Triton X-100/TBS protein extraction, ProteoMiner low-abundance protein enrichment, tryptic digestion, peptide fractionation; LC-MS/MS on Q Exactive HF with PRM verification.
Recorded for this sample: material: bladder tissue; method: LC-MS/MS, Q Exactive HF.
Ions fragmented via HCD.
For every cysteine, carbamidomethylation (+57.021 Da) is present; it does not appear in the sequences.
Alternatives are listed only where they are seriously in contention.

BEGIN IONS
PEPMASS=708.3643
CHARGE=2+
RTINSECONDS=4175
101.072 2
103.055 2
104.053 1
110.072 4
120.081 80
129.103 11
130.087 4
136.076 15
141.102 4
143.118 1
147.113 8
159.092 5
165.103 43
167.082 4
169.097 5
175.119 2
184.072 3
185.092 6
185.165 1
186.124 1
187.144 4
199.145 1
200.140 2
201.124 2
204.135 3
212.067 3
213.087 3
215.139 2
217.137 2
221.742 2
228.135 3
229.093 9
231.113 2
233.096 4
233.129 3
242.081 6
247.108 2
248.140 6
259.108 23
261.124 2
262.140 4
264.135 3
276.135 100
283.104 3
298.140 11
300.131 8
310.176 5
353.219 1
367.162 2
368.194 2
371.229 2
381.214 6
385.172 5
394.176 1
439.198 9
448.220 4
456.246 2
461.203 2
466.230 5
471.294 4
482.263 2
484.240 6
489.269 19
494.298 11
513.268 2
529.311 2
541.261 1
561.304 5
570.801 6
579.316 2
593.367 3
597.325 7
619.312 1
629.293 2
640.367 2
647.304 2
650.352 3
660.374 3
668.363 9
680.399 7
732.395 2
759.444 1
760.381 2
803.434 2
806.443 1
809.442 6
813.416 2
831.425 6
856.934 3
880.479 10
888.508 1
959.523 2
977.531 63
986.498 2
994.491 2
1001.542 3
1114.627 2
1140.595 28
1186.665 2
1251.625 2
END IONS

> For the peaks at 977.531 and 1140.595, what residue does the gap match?
Between the peaks lies a gap of 163.064, matching tyrosine (Y), for which the residue mass is 163.063.

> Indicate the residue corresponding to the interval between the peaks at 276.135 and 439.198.
A gap of 163.063 fits tyrosine (Y), residue mass 163.063.

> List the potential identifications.
FQYPAESVLAYK (prob. 0.99)

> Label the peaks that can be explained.
m/z 101.072: imm. Q
m/z 120.081: imm. F
m/z 129.103: y1-H2O
m/z 130.087: y1-NH3
m/z 136.076: imm. Y
m/z 141.102: internal PA-CO
m/z 147.113: y1
m/z 169.097: internal PA
m/z 233.129: internal YP-CO
m/z 248.140: a2
m/z 259.108: b2-NH3
m/z 261.124: internal YP
m/z 276.135: b2
m/z 298.140: internal PAE
m/z 310.176: y2
m/z 371.229: internal SVLA
m/z 381.214: y3
m/z 385.172: internal PAES
m/z 439.198: b3
m/z 461.203: internal YPAE
m/z 484.240: internal PAESV
m/z 489.269: y9^2+
m/z 494.298: y4
m/z 570.801: y10^2+
m/z 593.367: y5
m/z 597.325: internal PAESVL
m/z 680.399: y6
m/z 809.442: y7
m/z 880.479: y8
m/z 959.523: y9-H2O
m/z 977.531: y9
m/z 1140.595: y10

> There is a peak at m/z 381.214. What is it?
The ion y3 accounts for m/z 381.214: the last 3 residues (AYK), charge 1+.

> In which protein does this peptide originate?
NAD(P)H dehydrogenase [quinone] 1 (NQO1, P15559), residues 66 to 77.

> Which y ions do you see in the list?
y1, y2, y3, y4, y5, y6, y7, y8, y9 and y10.

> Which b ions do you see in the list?
b2 and b3.